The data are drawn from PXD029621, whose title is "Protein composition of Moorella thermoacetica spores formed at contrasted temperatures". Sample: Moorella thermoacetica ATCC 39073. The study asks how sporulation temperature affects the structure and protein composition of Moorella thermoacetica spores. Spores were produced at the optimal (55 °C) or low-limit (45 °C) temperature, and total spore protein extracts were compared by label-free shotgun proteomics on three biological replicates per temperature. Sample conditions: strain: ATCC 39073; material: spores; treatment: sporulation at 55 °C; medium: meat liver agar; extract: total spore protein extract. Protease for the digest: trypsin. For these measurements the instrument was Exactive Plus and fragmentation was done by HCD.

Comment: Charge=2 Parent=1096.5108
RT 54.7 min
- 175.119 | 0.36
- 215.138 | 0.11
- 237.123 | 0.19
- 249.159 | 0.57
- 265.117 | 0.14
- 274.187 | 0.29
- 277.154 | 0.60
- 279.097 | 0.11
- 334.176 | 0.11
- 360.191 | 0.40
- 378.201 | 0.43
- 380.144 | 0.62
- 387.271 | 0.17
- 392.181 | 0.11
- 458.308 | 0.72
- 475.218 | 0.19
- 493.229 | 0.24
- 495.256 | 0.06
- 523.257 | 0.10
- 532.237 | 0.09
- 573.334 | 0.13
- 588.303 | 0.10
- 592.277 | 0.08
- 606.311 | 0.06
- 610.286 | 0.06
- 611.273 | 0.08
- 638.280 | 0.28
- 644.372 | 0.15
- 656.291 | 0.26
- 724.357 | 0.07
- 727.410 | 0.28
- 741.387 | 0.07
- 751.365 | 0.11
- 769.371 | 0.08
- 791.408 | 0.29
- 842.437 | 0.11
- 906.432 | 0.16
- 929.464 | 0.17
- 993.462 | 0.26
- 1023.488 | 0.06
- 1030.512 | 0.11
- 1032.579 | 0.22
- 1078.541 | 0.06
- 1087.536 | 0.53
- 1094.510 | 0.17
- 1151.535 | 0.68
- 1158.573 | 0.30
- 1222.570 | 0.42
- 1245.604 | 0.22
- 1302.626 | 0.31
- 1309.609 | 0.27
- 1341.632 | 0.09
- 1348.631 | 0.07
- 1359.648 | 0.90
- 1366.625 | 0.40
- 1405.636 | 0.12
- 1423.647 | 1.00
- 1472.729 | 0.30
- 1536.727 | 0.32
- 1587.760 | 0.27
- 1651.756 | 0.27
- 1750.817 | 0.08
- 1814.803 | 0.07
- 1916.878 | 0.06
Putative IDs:
#1 YLTYDLGGSAGTSDM[+15.9949]ADAIVR: 0.99
Elemental formula: C93H146N24O35S | Theoretical neutral mass: 2191.0103 Da | Precursor mass error: -1.5 ppm | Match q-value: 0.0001 | Measured neutral mass: 2191.007 Da | Order taken from the database: Y1-L2
Ions assigned: 175.12 -> y1, 215.14 -> internal-LT, 237.12 -> internal-TY-CO, 249.16 -> a2, 265.12 -> internal-TY, 274.19 -> y2, 277.15 -> b2, 279.10 -> internal-YD, 360.19 -> b3-H2O, 378.20 -> b3, 380.14 -> internal-TYD, 387.27 -> y3, 392.18 -> internal-YDL, 458.31 -> y4, 493.23 -> internal-LTYD, 523.26 -> b4-H2O, 573.33 -> y5, 638.28 -> b5-H2O, 644.37 -> y6, 656.29 -> b5, 727.41 -> y7-CH4SO, 751.37 -> b6-H2O, 769.37 -> b6, 791.41 -> y7, 842.44 -> y8-CH4SO, 906.43 -> y8, 929.46 -> y9-CH4SO, 993.46 -> y9, 1030.51 -> y10-CH4SO, 1087.54 -> y11-CH4SO, 1094.51 -> y10, 1151.54 -> y11, 1158.57 -> y12-CH4SO, 1222.57 -> y12, 1245.60 -> y13-CH4SO, 1302.63 -> y14-CH4SO, 1309.61 -> y13, 1359.65 -> y15-CH4SO, 1366.63 -> y14, 1405.64 -> y15-H2O, 1423.65 -> y15, 1472.73 -> y16-CH4SO, 1536.73 -> y16, 1587.76 -> y17-CH4SO, 1651.76 -> y17, 1750.82 -> y18-CH4SO, 1814.80 -> y18